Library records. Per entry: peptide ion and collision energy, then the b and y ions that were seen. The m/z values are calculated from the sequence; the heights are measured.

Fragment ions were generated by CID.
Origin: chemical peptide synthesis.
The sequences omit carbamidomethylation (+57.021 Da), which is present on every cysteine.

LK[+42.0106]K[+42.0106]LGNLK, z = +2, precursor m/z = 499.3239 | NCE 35
147.113 [5.0] <y1>
260.197 [12.0] <y2>
284.197 [27.0] <b2>
312.708 [3.0] <b5^2+>
357.729 [4.0] <y6^2+>
369.729 [5.0] <b6^2+>
374.240 [82.0] <y3>
426.271 [7.0] <b7^2+>
431.261 [46.0] <y4>
442.782 [13.0] <y7^2+>
454.302 [72.0] <b3>
544.345 [61.0] <y5>
567.386 [22.0] <b4>
624.408 [11.0] <b5>
714.451 [100.0] <y6>
738.451 [13.0] <b6>
851.535 [30.0] <b7>

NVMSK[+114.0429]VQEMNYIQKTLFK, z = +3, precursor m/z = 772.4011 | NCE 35
294.181 [3.0] <y2>
345.159 [6.0] <b3>
407.265 [1.0] <y3>
432.191 [1.0] <b4>
439.279 [1.0] <y7^2+>
508.313 [4.0] <y4>
520.811 [5.0] <y8^2+>
577.832 [2.0] <y9^2+>
636.408 [3.0] <y5>
638.295 [3.0] <b10^2+>
643.352 [11.0] <y10^2+>
674.329 [5.0] <b5>
707.874 [10.0] <y11^2+>
719.826 [3.0] <b11^2+>
764.466 [8.0] <y6>
821.437 [26.0] <y13^2+>
840.398 [2.0] <b13^2+>
877.551 [4.0] <y7>
901.456 [3.0] <b7>
904.445 [2.0] <b14^2+>
942.506 [7.0] <y14^2+>
954.969 [2.0] <b15^2+>
986.022 [77.0] <y15^2+>
1011.511 [2.0] <b16^2+>
1030.499 [4.0] <b8>
1040.614 [3.0] <y8>
1051.542 [100.0] <y16^2+>
1085.045 [4.0] <b17^2+>
1101.077 [4.0] <y17^2+>
1154.657 [3.0] <y9>
1285.697 [1.0] <y10>

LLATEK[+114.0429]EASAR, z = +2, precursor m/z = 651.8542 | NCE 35
227.175 [16.0] <b2>
246.156 [7.0] <y2>
298.213 [7.0] <b3>
333.188 [24.0] <y3>
388.206 [5.0] <y6^2+>
399.260 [4.0] <b4>
404.225 [27.0] <y4>
452.728 [5.0] <y7^2+>
485.764 [1.0] <b8^2+>
503.252 [33.0] <y8^2+>
528.303 [4.0] <b5>
529.280 [1.0] <b9^2+>
533.268 [33.0] <y5>
538.770 [100.0] <y9^2+>
595.312 [36.0] <y10^2+>
770.441 [11.0] <b6>
775.406 [41.0] <y6>
899.483 [11.0] <b7>
904.448 [26.0] <y7>
970.520 [17.0] <b8>
1005.496 [36.0] <y8>
1057.552 [7.0] <b9>
1076.533 [39.0] <y9>
1128.589 [7.0] <b10>

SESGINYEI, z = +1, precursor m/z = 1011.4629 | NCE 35
424.208 [2.0] <y3>
474.219 [9.0] <b5>
538.251 [26.0] <y4>
588.262 [21.0] <b6>
651.335 [3.0] <y5>
708.356 [7.0] <y6>
751.326 [86.0] <b7>
795.388 [46.0] <y7>
880.368 [100.0] <b8>